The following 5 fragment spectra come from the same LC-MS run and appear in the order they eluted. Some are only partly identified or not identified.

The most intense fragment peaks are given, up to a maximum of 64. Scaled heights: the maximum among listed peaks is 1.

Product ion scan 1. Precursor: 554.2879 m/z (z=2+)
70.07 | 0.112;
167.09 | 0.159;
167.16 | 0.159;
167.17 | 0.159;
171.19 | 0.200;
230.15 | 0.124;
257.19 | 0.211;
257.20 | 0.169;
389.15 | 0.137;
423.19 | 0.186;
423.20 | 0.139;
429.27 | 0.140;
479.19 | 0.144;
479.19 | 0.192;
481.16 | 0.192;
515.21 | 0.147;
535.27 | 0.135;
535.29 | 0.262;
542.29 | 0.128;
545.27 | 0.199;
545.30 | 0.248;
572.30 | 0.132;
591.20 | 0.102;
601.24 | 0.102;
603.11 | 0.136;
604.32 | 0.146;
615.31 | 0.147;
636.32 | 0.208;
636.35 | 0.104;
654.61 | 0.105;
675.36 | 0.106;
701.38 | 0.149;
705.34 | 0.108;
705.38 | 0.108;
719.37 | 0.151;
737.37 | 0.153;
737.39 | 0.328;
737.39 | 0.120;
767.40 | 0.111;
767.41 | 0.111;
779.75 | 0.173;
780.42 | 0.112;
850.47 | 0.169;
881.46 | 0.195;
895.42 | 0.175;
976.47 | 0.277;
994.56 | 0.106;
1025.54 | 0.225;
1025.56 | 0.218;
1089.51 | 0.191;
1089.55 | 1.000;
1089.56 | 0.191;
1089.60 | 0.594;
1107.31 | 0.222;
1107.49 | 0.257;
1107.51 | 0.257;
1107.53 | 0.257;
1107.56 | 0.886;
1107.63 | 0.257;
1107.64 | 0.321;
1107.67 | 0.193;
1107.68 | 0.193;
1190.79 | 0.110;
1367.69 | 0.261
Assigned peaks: y4 (535.29) | y5 +T (636.35) | y6 +T (737.39) | y7 +I (850.47) | b6 (701.38) | b8 +QM[Oxidation] (976.47) | y6-H2O (719.37)
Ranked matches: {"QEITTKQM[Oxidation]L": 0.90}

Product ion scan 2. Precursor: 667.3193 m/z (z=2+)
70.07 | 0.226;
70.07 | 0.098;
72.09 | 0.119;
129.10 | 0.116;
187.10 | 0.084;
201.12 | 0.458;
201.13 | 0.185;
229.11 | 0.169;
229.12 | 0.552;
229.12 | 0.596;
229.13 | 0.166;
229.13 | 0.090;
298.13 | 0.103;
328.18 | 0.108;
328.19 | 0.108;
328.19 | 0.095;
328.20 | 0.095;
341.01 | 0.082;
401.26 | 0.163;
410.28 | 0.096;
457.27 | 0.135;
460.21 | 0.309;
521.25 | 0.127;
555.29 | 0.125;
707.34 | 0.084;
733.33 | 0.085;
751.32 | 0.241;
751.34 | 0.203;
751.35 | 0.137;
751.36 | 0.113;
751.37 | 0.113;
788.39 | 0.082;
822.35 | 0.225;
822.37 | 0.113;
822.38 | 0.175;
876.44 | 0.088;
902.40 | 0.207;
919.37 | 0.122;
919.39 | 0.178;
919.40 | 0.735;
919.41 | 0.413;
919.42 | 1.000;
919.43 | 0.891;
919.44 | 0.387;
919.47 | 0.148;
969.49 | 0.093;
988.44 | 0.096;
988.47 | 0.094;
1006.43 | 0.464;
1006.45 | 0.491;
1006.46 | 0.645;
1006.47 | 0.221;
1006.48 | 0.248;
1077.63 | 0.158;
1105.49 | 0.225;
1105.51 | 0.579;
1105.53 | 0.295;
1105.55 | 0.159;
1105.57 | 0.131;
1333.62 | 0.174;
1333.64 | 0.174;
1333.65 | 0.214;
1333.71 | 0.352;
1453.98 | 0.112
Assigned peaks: nothing assigned
Ranked matches: not identified

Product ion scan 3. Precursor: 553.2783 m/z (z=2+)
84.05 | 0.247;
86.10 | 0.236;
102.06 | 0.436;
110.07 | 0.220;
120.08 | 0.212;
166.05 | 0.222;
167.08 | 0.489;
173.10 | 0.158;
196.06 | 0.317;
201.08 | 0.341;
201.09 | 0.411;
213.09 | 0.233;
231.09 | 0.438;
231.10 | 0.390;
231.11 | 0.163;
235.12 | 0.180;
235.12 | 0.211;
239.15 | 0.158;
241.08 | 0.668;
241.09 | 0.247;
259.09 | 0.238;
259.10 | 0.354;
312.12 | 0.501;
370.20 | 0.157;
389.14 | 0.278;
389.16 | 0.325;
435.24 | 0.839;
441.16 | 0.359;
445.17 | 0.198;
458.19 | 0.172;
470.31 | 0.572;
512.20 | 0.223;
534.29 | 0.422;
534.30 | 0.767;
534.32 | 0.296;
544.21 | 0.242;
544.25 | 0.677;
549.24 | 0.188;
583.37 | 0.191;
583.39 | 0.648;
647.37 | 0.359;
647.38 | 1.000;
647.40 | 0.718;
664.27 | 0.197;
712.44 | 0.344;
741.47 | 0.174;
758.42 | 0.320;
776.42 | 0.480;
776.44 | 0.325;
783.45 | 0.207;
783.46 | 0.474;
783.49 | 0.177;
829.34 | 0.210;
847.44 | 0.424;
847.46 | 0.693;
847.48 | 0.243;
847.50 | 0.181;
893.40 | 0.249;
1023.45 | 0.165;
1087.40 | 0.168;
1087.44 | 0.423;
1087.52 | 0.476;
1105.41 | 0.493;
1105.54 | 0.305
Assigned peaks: y1 +M[Oxidation] (166.05) | y3 +RL (435.24) | y4 +V (534.30) | y5 +L (647.38) | y6 +E (776.44) | y7 +A (847.48) | b2 +EE (259.10) | y4-CH4SO (470.31) | y6-CH4SO (712.44) | y6-H2O (758.42) | b2-H2O (241.08) | b3-H2O (312.12) | b4-H2O (441.16) | a2 (231.10) | imm(L/I) (86.10)
Ranked matches: {"EEAELVRLM[Oxidation]": 0.98}

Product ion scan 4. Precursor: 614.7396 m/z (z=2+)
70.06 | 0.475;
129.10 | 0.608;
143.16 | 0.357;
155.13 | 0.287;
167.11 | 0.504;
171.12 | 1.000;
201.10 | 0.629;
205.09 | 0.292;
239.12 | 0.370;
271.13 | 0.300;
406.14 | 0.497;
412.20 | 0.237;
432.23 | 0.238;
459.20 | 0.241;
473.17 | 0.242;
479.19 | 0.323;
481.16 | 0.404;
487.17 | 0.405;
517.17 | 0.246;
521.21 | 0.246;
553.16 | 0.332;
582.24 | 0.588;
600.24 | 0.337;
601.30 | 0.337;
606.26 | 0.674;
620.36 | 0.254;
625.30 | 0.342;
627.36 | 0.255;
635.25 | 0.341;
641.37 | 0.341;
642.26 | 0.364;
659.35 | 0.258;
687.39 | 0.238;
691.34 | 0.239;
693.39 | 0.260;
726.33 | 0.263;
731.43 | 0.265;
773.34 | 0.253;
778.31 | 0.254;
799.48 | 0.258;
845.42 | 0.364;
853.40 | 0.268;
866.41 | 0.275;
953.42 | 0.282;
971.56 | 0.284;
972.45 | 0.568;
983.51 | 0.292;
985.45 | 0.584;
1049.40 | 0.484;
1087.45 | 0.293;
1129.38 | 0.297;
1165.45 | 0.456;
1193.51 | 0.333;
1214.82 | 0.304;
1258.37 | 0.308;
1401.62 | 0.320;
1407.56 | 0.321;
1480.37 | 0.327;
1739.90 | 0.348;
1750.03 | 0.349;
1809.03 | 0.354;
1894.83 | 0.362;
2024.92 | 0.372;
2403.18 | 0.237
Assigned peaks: nothing assigned
Ranked matches: unidentified

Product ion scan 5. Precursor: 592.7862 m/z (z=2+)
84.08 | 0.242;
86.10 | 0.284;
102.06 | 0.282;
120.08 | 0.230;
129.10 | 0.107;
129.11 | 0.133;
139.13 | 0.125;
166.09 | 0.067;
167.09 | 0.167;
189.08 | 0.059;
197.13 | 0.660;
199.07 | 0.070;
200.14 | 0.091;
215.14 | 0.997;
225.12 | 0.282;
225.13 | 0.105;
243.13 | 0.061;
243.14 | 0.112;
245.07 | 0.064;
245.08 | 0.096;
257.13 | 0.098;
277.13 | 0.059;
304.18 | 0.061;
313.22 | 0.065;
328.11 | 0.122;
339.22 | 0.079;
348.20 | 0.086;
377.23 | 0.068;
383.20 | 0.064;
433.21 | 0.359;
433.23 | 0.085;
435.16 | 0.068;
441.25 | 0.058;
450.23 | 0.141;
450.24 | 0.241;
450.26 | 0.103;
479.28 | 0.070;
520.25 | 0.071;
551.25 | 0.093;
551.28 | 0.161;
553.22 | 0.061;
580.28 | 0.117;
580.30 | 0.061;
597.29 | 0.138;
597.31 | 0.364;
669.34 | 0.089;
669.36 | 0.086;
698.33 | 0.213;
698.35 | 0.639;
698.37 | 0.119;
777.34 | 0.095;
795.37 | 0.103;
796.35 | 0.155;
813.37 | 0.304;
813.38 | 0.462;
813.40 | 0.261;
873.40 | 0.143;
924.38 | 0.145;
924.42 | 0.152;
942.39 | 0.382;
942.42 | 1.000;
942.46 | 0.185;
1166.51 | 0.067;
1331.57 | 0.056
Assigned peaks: y1 +F (166.09) | y3 +RQ (450.24) | y4 +F (597.31) | y5 +T (698.35) | y6 +D (813.38) | y7 +E (942.42) | b2 +EI (243.14) | y3-NH3 (433.21) | y4-NH3 (580.28) | y6-H2O (795.37) | y6-NH3 (796.35) | y7-H2O (924.42) | b2-H2O (225.12) | b7-H2O (873.40) | a1 (102.06) | a2 (215.14) | int(DTFR) (520.25) | imm(F) (120.08)
Ranked matches: {"EIEDTFRQF": 0.90}

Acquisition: organism=Homo sapiens. Conditions of this sample: strain: LCL 721.220; material: B-lymphoblast cell line; genotype: HLA-B*44:02 with tapasin; extract: MHC class I immunoaffinity purified peptides, acid eluted; fraction: 3. The peptides went into the measurement without being digested by a protease. Instrument = TripleTOF 5600.